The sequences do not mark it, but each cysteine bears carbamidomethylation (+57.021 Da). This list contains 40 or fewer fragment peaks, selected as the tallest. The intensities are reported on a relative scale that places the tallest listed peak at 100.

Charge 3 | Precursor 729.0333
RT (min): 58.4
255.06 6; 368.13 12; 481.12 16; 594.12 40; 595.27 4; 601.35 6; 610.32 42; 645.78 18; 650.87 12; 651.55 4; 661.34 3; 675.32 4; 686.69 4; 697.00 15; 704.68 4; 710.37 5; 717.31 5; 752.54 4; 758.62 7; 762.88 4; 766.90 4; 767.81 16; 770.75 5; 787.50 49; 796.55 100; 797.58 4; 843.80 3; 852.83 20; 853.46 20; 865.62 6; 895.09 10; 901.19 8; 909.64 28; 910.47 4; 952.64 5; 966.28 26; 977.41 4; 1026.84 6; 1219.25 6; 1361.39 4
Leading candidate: [Carbamyl]-PGGLLLGDEAPNFEANTTIGR, probability 40%
Precursor neutral mass: 2184.078 Da
Fragment assignments:
ion	m/z
b3	255.06
b4	368.13
b5	481.12
b6	594.12
b6 13C	595.27
y11-H2O++	601.35
y11++	610.32
y12++	645.78
y6	661.34
y13++	710.37
y14-H2O++	758.62
b15++	762.88
y14++	767.81
y15++	796.55
y16-H2O++	843.80
y16++	852.83
b9	895.09
y17++	909.64
b10	966.28
b19++	977.41
y11	1219.25

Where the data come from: Derived from Mus musculus. The enzyme used for digestion was trypsin. The mass spectrometer used was LTQ Orbitrap, with CID as the fragmentation method. Expect fragment mass errors of up to 0.5 m/z.